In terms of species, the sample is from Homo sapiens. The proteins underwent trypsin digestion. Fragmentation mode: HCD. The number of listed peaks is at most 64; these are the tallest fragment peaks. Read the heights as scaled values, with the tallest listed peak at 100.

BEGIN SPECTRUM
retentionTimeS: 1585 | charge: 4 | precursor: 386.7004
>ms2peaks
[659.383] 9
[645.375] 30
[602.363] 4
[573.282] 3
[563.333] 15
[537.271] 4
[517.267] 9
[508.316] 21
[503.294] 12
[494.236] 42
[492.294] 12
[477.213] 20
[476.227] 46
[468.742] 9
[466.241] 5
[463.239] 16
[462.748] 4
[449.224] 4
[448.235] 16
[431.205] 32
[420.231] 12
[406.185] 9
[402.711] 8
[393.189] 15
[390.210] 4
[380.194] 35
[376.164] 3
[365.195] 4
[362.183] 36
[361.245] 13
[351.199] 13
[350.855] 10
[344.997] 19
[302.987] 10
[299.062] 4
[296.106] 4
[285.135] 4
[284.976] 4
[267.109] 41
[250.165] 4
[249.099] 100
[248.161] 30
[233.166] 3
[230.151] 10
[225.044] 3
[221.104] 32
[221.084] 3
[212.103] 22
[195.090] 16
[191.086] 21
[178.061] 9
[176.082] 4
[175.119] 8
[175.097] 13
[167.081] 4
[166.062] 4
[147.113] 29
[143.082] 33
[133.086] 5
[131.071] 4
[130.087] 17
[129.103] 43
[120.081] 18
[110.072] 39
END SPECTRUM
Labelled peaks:
* 147.113 = y1 +K
* 248.161 = y2 +T
* 361.245 = y3 +L
* 508.316 = y4 +F
* 645.375 = y5 +H
* 420.231 = y7^2 +GH
* 350.855 = y9^3 +PN
* 267.109 = b2 +EH
* 380.194 = b3 +L
* 494.236 = b4 +N
* 129.103 = y1-18
* 130.087 = y1-17
* 230.151 = y2-18
* 468.742 = y8-17^2
* 517.267 = y9-17^2
* 249.099 = b2-18
* 362.183 = b3-18
* 476.227 = b4-18
* 477.213 = b4-17
* 573.282 = b5-18
* 466.241 = a4
* 195.090 = internal GH
* 212.103 = internal NP
* 285.135 = internal HF
* 365.195 = internal HLN
* 406.185 = internal PNGH
* 110.072 = imm. H
* 120.081 = imm. F
Top candidate: EHLNPNGHHFLTK
Estimated probability: 99%
Calculated mass: 1542.7692 Da; Error: +2.2 ppm; Organism: Homo sapiens; Residues whose order the peaks leave open: E1-H2, P5-N6, G7-H8